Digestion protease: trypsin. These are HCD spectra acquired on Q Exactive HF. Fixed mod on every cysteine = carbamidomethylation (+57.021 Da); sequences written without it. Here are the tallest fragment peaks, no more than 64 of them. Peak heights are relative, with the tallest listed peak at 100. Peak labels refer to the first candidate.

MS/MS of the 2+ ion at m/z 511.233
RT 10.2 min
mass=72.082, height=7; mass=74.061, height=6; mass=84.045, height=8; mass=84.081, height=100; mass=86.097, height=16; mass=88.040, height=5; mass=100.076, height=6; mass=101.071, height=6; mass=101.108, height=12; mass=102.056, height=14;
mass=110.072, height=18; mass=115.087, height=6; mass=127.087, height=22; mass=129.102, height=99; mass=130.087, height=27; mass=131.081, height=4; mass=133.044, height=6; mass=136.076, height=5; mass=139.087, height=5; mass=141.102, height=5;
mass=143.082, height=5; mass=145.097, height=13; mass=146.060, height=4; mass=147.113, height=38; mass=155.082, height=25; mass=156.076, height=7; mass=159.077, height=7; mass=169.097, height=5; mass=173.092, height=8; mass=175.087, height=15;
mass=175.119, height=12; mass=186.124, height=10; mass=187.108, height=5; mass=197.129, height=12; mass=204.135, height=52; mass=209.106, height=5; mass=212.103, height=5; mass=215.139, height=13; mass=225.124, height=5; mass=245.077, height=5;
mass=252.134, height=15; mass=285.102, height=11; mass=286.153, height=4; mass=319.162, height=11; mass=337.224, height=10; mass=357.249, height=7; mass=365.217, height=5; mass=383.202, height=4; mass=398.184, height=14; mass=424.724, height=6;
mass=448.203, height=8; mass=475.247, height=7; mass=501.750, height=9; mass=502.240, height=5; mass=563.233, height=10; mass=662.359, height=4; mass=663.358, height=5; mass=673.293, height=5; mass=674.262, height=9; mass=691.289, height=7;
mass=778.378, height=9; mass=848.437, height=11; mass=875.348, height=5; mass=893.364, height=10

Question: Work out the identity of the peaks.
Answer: y1 +K = 147.113, y2 +G = 204.135, y3 +D = 319.162, y4 +E = 448.203, y5 +D = 563.233, y6 +Q = 691.289, y7 +W[Oxidation] = 893.364, b7 = 875.348, y1-H2O = 129.102, y1-NH3 = 130.087, y2-H2O = 186.124, y2-NH3 = 187.108, y6-NH3 = 674.262, a1 = 101.108, imm E-H2O = 84.045, imm K-NH3 = 84.081, imm D = 88.040, imm Q = 101.071, imm E = 102.056

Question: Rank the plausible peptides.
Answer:
1) KW[Oxidation]QDEDGK, fairly high

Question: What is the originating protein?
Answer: Large ribosomal subunit protein uL3 (rpl-3, P50880, Caenorhabditis elegans), residues 136 to 143; number of other genes with the same peptide: 1.

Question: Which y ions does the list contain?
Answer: y1, y2, y3, y4, y5, y6 and y7.

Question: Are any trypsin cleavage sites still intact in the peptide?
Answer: Cleavage did not occur after K1; the total is 1.